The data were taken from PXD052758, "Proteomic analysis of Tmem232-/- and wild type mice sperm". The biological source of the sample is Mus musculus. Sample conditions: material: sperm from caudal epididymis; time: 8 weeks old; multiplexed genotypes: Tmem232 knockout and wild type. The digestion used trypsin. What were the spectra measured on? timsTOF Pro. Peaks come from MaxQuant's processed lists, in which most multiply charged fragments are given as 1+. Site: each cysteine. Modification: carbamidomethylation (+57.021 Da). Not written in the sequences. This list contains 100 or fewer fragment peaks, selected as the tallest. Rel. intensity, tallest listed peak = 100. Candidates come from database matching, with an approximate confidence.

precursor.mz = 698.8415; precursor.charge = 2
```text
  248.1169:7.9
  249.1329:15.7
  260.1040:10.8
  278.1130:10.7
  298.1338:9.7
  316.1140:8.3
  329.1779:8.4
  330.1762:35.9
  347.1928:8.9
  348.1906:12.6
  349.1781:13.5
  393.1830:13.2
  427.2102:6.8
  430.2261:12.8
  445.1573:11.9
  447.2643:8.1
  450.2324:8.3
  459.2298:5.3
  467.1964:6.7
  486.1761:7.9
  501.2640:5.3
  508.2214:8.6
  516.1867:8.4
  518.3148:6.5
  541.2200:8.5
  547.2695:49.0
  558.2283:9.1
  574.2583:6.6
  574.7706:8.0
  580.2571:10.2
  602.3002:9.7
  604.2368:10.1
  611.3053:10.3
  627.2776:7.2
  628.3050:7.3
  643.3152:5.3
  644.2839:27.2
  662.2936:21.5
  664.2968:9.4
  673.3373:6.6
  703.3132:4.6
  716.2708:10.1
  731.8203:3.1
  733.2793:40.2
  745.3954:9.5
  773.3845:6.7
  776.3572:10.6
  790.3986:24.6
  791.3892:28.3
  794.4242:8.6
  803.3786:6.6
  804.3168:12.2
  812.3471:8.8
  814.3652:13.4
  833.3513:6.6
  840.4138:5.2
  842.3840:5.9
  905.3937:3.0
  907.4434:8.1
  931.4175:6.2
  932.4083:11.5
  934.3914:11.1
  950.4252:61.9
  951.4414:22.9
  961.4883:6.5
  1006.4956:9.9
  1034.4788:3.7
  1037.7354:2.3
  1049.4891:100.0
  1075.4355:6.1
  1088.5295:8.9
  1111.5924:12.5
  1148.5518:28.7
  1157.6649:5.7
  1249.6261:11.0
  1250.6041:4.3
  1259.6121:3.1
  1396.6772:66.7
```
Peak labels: 347.19 = y3, 547.27 = y5, 662.29 = y6, 790.40 = y7, 950.43 = y8, 1049.49 = y9, 1148.55 = y10, 1249.63 = y11, 348.19 = b3, 447.26 = b4, 329.18 = y3-H2O, 644.28 = y6-H2O, 932.41 = y8-H2O, 467.20 = y8-NH3++, 330.18 = b3-H2O, 1396.68 = p, 316.11 = internal DAE, 445.16 = internal DAEE
First choice: FTVVCKDAEEAK, probability 99%
Modified residues: only the fixed ones | Chemical formula: C60H97N15O21S | Explained intensity: 48% | Bonds covered: 8 of 11 | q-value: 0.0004 | Protein's organism: Mus musculus | Specificity: one end was not made by the enzyme